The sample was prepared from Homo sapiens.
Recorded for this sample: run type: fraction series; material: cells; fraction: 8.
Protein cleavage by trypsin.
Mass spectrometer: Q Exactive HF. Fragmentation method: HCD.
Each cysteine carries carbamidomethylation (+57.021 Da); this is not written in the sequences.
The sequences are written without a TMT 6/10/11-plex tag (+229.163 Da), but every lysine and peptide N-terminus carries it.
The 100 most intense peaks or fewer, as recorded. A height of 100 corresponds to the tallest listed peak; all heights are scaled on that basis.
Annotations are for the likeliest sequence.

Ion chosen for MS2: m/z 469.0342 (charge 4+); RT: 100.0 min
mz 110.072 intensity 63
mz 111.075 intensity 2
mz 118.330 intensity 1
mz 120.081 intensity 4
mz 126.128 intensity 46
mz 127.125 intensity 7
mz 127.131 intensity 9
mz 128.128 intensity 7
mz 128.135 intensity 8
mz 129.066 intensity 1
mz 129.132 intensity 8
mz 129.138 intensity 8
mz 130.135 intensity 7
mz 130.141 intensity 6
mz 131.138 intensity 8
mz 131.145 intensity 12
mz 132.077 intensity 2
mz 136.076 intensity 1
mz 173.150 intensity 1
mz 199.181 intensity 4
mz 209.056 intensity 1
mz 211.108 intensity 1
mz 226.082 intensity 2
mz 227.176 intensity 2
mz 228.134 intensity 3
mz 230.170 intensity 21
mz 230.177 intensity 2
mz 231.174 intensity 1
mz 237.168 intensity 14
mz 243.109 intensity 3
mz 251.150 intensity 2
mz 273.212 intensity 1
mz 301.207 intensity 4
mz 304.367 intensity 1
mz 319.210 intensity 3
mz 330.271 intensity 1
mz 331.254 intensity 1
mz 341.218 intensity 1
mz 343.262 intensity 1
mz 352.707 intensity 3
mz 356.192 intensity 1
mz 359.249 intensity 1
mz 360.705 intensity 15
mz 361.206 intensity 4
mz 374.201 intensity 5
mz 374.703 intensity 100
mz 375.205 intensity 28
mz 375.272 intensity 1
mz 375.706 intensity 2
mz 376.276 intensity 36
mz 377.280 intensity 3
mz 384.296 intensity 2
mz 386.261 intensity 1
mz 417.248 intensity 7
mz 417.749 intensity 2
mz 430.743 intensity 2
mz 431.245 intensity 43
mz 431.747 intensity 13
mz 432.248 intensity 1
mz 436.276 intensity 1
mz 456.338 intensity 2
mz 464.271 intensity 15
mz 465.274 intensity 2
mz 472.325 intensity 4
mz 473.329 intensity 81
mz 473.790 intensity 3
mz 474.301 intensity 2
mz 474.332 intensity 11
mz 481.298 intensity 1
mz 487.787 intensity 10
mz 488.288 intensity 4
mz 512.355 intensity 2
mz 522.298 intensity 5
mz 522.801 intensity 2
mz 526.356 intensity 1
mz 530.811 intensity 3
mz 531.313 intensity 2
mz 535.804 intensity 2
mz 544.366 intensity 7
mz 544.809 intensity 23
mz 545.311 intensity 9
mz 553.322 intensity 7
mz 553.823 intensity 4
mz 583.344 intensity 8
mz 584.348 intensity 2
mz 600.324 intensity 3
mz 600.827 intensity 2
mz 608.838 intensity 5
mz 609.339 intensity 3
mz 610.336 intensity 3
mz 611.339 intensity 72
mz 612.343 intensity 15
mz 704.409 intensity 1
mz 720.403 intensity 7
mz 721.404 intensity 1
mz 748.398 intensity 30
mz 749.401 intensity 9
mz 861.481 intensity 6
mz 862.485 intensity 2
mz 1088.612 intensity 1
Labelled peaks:
y(1) +K	376.28
y(2) +P	473.33
y(2)++	237.17
y(3) +A	544.37
b(1) +A	301.21
b(2) +Y	464.27
b(3) +F	611.34
b(4) +H	748.40
b(4)++	374.70
b(5) +L	861.48
b(5)++	431.25
b(6)++ +L	487.79
b(7) +N	1088.61
b(7)++	544.81
b(8)++ +Q	608.84
y(1)-NH3	359.25
y(3)-H2O	526.36
b(7)-H2O++	535.80
b(8)-NH3++	600.32
a(1)	273.21
a(2)	436.28
a(3)	583.34
a(4)	720.40
internal LL-CO	199.18
internal LL	227.18
internal LN	228.13
internal NQ	243.11
internal HL	251.15
internal LLN	341.22
internal LNQ	356.19
imm. H	110.07
imm. F	120.08
imm. Y	136.08
cleaved tag	230.17
tag reporter	126.13
tag reporter	127.13
tag reporter	127.13
tag reporter	128.13
tag reporter	128.14
tag reporter	129.13
tag reporter	129.14
tag reporter	130.14
tag reporter	130.14
tag reporter	131.14
tag reporter	131.15
imm. H M+1	111.08
cleaved tag M+1	231.17
b(4)++ M+1	375.21
b(4)++ M+2	375.71
y(1) M+1	377.28
b(5)++ M+1	431.75
b(5)++ M+2	432.25
b(2) M+1	465.27
y(2) M+1	474.33
b(6)++ M+1	488.29
b(7)++ M+1	545.31
a(3) M+1	584.35
b(8)-NH3++ M+1	600.83
b(8)++ M+1	609.34
b(3) M+1	612.34
a(4) M+1	721.40
b(4) M+1	749.40
b(5) M+1	862.49
Putative IDs:
1) AYFHLLNQIAPK	99%
Mods: only the fixed ones | Calculated mass: 1872.1027 Da | Backbone bonds with an ion: 11 of 11 | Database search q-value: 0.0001 | Measured neutral mass: 1872.108 Da | Residues the ladder does not order: none